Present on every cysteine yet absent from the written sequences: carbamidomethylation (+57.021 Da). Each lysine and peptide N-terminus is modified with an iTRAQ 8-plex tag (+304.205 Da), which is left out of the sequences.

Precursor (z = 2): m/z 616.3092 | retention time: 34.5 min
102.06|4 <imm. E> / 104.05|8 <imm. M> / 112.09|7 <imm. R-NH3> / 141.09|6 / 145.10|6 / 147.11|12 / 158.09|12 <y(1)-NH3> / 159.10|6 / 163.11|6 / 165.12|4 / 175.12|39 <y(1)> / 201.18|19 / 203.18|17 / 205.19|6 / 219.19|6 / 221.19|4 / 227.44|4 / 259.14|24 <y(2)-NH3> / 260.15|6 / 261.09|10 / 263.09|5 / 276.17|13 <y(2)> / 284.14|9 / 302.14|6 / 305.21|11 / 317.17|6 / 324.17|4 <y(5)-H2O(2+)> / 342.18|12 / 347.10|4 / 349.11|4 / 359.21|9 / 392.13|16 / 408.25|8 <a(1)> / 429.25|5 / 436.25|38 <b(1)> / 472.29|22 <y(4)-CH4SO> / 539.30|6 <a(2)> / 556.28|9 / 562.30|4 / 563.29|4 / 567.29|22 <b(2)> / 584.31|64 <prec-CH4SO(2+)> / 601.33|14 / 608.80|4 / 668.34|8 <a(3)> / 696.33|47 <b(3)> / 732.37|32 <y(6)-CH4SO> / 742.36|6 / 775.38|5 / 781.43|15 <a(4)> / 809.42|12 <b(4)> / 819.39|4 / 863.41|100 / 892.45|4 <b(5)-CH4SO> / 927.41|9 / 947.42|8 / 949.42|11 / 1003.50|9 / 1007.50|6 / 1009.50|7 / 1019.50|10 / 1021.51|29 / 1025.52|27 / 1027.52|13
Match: MMEIM(+15.99)TR
Reliability: 99%
Modifications: oxidation on M5
Molecular formula: C43[13C]7H90N13[15N]O15S3
Monoisotopic mass: 1230.6077 Da
Precursor mass error: -3.2 ppm
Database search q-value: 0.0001
Neutral mass: 1230.604 Da

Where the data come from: Sample source (organism): Capra hircus. Experimental condition: strain: Anhui white goat; material: ovary; itraq mix: prepubertal and pubertal ovaries. Proteolysis was carried out with trypsin. Tandem mass spectra were obtained on Q Exactive HF.